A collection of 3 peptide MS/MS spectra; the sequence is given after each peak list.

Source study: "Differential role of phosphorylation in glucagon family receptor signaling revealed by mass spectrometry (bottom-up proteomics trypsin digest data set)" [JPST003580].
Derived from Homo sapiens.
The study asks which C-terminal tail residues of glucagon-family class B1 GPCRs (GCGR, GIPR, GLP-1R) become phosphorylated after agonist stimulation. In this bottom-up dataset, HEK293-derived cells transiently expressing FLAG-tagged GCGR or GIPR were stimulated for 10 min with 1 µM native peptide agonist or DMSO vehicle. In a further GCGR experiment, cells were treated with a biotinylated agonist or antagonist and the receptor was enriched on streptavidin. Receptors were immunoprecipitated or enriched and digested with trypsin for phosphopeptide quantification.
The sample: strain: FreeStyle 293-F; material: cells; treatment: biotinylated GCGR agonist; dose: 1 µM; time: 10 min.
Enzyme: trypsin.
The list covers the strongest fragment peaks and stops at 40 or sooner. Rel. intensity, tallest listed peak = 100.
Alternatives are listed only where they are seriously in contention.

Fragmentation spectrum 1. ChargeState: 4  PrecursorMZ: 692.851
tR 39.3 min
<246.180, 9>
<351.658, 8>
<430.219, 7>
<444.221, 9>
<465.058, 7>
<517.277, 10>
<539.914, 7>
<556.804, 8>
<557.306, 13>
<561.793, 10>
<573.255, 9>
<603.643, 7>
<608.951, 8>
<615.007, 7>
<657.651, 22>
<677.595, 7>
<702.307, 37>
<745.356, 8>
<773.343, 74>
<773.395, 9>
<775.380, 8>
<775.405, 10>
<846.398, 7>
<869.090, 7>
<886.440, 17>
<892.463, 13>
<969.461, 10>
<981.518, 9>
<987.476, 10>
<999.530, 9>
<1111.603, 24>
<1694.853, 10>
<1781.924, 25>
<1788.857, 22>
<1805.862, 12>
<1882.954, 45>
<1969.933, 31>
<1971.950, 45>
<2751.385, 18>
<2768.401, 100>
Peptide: RSEAEEAITSFNGHKPPGSSEPITVK - 90%
Monoisotopic mass: 2767.3777 Da
Cleavages seen: 8 of 25
From protein: ELAV-like protein 1 (ELAVL1, Q15717)
Residues: 157-182
Identified fragments:
y2	246.18
b6++	351.66
b4	444.22
b5	573.26
b6	702.31
b7	773.34
b8	886.44
b9-H2O	969.46
b9	987.48
y11	1111.60
y17	1781.92
y18	1882.95
parent	2768.40

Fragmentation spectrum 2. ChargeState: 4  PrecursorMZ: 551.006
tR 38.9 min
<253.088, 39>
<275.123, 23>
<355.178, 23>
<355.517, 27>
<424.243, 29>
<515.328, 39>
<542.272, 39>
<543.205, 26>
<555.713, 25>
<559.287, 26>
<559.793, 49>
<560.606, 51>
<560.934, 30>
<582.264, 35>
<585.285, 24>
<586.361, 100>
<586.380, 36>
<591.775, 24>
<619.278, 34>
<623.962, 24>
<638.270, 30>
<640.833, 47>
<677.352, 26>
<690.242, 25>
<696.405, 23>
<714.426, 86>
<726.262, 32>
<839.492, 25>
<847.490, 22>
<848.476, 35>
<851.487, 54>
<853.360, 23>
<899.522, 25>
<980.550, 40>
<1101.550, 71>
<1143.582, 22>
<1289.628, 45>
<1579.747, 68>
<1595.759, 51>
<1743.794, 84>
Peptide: LESEM(+15.99)EDAYHEHQANLLR - 90%
Monoisotopic mass: 2199.9855 Da
Cleavages seen: 7 of 17
From protein: Splicing factor, proline- and glutamine-rich (SFPQ, P23246)
Residues: 519-536
Identified fragments:
y4	515.33
y9++	559.29
y5	586.36
y10++	640.83
y6	714.43
y7	851.49
y13	1595.76

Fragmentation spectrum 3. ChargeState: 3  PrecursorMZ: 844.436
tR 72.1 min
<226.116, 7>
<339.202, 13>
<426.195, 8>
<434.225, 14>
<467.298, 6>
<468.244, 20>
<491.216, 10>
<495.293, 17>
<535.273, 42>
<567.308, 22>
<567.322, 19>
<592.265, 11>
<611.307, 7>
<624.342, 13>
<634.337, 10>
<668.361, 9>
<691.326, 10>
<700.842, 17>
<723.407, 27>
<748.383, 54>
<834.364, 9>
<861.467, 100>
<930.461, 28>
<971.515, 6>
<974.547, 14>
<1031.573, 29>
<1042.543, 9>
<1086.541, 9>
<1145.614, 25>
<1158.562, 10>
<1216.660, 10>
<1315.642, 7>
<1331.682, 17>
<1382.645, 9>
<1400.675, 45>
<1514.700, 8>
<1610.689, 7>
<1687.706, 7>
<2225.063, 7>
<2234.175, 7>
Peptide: GVPQIEVTFDIDANGILNVTATDK at M+1 - 90%
Monoisotopic mass: 2529.2962 Da
Cleavages seen: 15 of 23
Identified fragments:
int(PQI)	339.20
y4	434.23
a5	467.30
int(PQIE)	468.24
int(FDID)	491.22
b5	495.29
y5	535.27
b6	624.34
y6	634.34
int(PQIEVT)	668.36
b7	723.41
y7	748.38
y8	861.47
b9	971.52
y9	974.55
y10	1031.57
b10	1086.54
y11	1145.61
y12	1216.66
y13	1331.68